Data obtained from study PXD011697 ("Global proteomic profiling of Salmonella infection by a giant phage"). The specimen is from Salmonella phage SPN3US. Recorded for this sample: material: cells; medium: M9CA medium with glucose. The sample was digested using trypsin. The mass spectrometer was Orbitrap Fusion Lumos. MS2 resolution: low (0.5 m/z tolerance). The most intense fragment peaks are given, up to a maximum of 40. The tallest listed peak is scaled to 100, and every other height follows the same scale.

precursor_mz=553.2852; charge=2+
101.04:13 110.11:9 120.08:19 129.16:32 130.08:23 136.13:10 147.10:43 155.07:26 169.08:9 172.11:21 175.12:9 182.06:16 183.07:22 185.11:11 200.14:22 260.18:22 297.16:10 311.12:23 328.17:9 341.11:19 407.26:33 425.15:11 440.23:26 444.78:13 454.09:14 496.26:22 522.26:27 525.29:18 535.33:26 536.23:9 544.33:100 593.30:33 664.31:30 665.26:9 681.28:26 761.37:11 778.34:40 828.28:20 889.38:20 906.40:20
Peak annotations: y1 at 147.10; y2 at 260.18; y3 at 407.26; y4 at 522.26; y5 at 593.30; y5^2+ at 297.16; y6 at 664.31; y7 at 778.34; y8 at 906.40; b2 at 200.14; b3 at 328.17; y1-H2O at 129.16; y7-NH3 at 761.37; y8-NH3 at 889.38; b2-H2O at 182.06; b2-NH3 at 183.07; b3-NH3 at 311.12; b4-NH3 at 425.15; b5-NH3 at 496.26; b7-H2O at 681.28; b8-H2O at 828.28; a1 at 101.04; a2 at 172.11; precursor-H2O^2+ at 544.33; immonium F at 120.08; y6 M+1 at 665.26
Candidate: QAQNAADFLK [very high, 99%]
Modifications: none | Molecular formula: C48H76N14O16 | Calculated monoisotopic mass: 1104.5564 Da | Error: -0.5 ppm | Explained intensity: 75% | Residues whose order the peaks leave open: Q1-A2